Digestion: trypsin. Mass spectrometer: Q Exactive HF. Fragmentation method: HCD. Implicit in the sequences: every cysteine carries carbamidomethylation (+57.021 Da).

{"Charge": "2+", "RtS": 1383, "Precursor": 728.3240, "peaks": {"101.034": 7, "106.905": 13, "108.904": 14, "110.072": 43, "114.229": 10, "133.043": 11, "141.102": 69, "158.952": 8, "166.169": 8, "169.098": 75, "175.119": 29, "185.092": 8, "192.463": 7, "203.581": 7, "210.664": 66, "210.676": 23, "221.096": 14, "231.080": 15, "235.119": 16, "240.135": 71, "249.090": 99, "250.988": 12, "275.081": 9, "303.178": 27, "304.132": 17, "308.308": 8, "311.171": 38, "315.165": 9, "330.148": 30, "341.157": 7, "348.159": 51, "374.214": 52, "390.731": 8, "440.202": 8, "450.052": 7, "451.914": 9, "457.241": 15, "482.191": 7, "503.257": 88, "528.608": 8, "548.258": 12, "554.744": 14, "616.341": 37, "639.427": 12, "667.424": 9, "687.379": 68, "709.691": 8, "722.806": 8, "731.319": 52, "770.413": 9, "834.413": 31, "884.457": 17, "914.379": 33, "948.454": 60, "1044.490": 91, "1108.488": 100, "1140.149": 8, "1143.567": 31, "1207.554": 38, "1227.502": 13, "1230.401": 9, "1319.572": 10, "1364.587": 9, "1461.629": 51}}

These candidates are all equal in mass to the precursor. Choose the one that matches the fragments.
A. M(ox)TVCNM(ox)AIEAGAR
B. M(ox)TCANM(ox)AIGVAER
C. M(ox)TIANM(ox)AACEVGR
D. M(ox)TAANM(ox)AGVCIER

A, namely M(ox)TVCNM(ox)AIEAGAR.

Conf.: 99%
Identified fragments: 175.119 is y1 | 303.178 is y3 | 374.214 is y4 | 503.257 is y5 | 616.341 is y6 | 687.379 is y7 | 834.413 is y8 | 948.454 is y9 | 1108.488 is y10 | 554.744 is y10²⁺ | 1207.554 is y11 | 249.090 is b2 | 348.159 is b3 | 770.413 is y8-CH4SO | 884.457 is y9-CH4SO | 1044.490 is y10-CH4SO | 185.092 is b2-CH4SO | 231.080 is b2-H2O | 330.148 is b3-H2O | 221.096 is a2 | 275.081 is CN internal | 133.043 is C(cam) immonium